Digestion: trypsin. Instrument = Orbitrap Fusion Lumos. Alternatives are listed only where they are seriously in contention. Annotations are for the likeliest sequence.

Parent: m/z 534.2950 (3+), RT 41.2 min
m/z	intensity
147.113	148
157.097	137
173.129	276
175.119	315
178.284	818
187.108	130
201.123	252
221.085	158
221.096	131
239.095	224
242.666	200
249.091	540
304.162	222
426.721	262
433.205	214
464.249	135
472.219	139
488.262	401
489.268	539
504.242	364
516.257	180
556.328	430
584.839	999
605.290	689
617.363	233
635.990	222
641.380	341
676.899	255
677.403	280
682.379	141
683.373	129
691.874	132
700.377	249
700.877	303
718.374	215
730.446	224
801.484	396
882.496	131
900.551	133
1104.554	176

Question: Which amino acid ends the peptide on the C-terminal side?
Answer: Lysine, K.

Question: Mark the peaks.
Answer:
| m/z | ion |
|---|---|
| 147.11 | y1 +K |
| 489.27 | y5 |
| 617.36 | y6 +K |
| 730.45 | y7 +L |
| 801.48 | y8 +A |
| 900.55 | y9 +V |
| 556.33 | y11^2 +PN |
| 584.84 | y12^2 +G |
| 641.38 | y13^2 +L |
| 676.90 | y14^2 +A |
| 249.09 | b2 +M(+15.99)T |
| 472.22 | b5-18 |
| 221.10 | a2 |
| 677.40 | y14^2 13C |

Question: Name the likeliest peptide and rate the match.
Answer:
1) M(+15.99)TALGPNVALKPSGTK | 99%

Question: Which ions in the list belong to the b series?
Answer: b2.

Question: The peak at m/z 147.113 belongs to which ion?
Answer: m/z 147.113 is due to y1, that is, the last residue (K), charge 1+.

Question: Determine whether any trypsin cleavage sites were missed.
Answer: Zero missed sites.

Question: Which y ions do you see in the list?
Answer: y1, y5, y6, y7, y8, y9, y11, y12, y13 and y14.